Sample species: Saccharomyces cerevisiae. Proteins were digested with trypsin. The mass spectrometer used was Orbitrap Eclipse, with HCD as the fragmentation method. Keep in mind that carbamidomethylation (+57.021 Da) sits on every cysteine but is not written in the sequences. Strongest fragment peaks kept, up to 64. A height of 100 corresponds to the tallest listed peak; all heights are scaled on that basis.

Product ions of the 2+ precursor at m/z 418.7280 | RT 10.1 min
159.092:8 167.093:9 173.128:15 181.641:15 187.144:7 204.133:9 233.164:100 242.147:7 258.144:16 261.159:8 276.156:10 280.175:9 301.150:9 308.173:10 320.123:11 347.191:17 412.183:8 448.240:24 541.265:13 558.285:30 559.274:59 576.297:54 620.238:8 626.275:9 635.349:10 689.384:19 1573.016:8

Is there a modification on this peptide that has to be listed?
No modification to report.

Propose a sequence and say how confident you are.
1. FIQTAEK - 0.99

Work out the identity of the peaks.
233.16	a2
242.15	internal IQ
258.14	y2-H2O
261.16	b2
276.16	y2
301.15	internal QTA
347.19	y3
448.24	y4
558.29	y5-H2O
559.27	y5-NH3
576.30	y5
689.38	y6

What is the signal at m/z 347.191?
The peak at m/z 347.191 comes from y3, that is, the last 3 residues (AEK), charge 1+.

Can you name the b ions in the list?
b2.

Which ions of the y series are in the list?
y2, y3, y4, y5 and y6.